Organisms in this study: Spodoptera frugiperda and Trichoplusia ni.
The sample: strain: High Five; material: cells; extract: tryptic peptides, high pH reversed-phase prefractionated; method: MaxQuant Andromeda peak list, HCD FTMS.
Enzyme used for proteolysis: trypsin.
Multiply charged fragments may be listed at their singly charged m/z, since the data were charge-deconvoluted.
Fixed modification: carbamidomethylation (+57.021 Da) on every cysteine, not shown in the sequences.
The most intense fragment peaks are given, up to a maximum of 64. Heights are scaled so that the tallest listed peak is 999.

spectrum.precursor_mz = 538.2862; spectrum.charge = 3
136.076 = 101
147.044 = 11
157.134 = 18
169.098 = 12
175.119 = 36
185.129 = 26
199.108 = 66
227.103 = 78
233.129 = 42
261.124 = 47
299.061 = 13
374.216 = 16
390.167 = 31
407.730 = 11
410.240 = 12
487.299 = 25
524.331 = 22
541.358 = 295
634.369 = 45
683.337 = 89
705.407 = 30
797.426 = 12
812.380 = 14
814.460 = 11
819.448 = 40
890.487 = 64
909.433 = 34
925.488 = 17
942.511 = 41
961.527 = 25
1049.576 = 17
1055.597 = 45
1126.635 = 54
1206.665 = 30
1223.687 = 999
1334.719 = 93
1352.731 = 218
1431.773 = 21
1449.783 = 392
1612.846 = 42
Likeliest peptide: YPEPALQSADPLRR
Confidence: 99%
Calculated mass: 1611.8369 Da | Error: -0.1 ppm | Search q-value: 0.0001 | Source protein: Pyrimidodiazepine synthase-like (LOC113501099, A0A7E5WB72) | Observed mass: 1611.837 Da | Residues the ladder does not order: S8-D10, P11-R13
Identified fragments:
136.076 = 101 <imm Y>
147.044 = 11 <unassigned>
157.134 = 18 <int AL-CO>
169.098 = 12 <int PA>
175.119 = 36 <y1>
185.129 = 26 <int AL>
199.108 = 66 <int PE-CO>
227.103 = 78 <int PE>
233.129 = 42 <a2>
261.124 = 47 <b2>
299.061 = 13 <unassigned>
374.216 = 16 <unassigned>
390.167 = 31 <b3>
407.730 = 11 <y7++>
410.240 = 12 <int PALQ>
487.299 = 25 <unassigned>
524.331 = 22 <y4-NH3>
541.358 = 295 <y4>
634.369 = 45 <unassigned>
683.337 = 89 <unassigned>
705.407 = 30 <unassigned>
797.426 = 12 <y7-NH3>
812.380 = 14 <unassigned>
814.460 = 11 <y7>
819.448 = 40 <unassigned>
890.487 = 64 <unassigned>
909.433 = 34 <unassigned>
925.488 = 17 <y8-NH3>
942.511 = 41 <y8>
961.527 = 25 <unassigned>
1049.576 = 17 <unassigned>
1055.597 = 45 <y9>
1126.635 = 54 <y10>
1206.665 = 30 <y11-NH3>
1223.687 = 999 <y11>
1334.719 = 93 <y12-H2O>
1352.731 = 218 <y12>
1431.773 = 21 <y13-H2O>
1449.783 = 392 <y13>
1612.846 = 42 <precursor>